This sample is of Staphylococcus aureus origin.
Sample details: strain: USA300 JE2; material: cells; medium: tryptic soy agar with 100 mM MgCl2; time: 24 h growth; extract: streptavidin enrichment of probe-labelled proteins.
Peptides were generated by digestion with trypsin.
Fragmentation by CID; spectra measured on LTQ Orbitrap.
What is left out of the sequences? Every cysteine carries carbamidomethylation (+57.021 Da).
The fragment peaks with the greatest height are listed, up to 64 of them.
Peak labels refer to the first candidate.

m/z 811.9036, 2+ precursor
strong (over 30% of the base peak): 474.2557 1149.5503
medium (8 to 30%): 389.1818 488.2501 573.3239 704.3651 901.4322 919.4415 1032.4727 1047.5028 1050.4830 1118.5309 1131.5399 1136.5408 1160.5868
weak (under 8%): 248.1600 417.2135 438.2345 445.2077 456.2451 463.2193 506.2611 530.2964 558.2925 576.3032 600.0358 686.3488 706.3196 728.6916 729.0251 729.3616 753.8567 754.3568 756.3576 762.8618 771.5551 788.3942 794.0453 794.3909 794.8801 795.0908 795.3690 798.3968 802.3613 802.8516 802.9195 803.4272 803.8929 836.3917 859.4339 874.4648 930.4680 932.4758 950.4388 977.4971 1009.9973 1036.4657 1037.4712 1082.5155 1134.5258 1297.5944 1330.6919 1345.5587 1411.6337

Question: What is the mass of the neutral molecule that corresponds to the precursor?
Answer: 1621.793 Da, obtained as 2 × (m/z − 1.00728).

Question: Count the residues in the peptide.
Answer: Residue count: 14.

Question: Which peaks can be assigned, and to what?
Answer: 248.1600: y2, 474.2557: y4, 573.3239: y5, 704.3651: y6, 803.4272: y7, 932.4758: y8, 1047.5028: y9, 1160.5868: y10, 1330.6919: y12, 463.2193: b4, 576.3032: b5, 919.4415: b8, 1050.4830: b9, 1149.5503: b10, 456.2451: y4-H2O, 686.3488: y6-H2O, 445.2077: b4-H2O, 558.2925: b5-H2O, 802.3613: b7-H2O, 901.4322: b8-H2O, 1032.4727: b9-H2O, 1131.5399: b10-H2O

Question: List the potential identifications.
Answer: EYGLIDEVMVPETK
P(correct): 99%

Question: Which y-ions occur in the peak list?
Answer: y2, y4, y5, y6, y7, y8, y9, y10 and y12.